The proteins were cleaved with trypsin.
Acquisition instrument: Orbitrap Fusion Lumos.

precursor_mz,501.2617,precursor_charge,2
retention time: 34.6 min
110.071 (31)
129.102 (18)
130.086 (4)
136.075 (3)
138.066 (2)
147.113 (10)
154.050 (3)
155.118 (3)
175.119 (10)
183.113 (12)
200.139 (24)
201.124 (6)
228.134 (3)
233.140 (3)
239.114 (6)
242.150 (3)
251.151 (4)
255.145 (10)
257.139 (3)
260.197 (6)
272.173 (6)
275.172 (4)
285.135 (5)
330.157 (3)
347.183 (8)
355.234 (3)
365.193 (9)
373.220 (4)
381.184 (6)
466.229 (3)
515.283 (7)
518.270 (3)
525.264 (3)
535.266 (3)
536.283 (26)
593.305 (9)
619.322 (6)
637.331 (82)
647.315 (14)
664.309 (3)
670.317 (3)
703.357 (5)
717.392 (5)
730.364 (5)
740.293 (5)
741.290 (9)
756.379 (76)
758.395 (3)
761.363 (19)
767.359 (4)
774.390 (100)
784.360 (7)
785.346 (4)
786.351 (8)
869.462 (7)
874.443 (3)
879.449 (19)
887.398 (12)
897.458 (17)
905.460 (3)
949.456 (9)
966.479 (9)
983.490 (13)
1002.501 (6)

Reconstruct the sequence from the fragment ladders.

The 2+ precursor ion, m/z 501.2617, has neutral mass 1000.509 Da.

y ladder, starting at 19.018 for water plus a proton, read from the C-terminus:
y1 175.119: +156.101 = R
y2 272.173: +97.054 = P
y3 373.220: +101.047 = T
y4 536.283: +163.063 = Y
y5 637.331: +101.048 = T
y6 774.390: +137.059 = H
Step from the final y ion to the whole peptide (MH+): 227.13 = a gap that fits A + R, or L/I + N, or Q + V (order open)

For the b series, read from the N-terminus and start from a proton (1.007):
b2 228.134: +227.127 = a gap that fits A + R, or L/I + N, or Q + V (order open)
b3 365.193: +137.059 = H

Sequence with mass gaps: [227.127]HTYTPR.

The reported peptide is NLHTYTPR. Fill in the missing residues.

NL accounts for the 227.127 gap (calc. 227.127).
The whole peptide comes to 1000.509 Da, against 1000.509 measured.

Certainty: 0.99
Labelled peaks: 110.071 -> H immonium | 136.075 -> Y immonium | 175.119 -> y1 | 200.139 -> a2 | 228.134 -> b2 | 239.114 -> int HT | 251.151 -> int LH | 255.145 -> y2-NH3 | 272.173 -> y2 | 347.183 -> b3-H2O | 365.193 -> b3 | 373.220 -> y3 | 518.270 -> y4-H2O | 536.283 -> y4 | 619.322 -> y5-H2O | 637.331 -> y5 | 756.379 -> y6-H2O | 774.390 -> y6 | 869.462 -> y7-H2O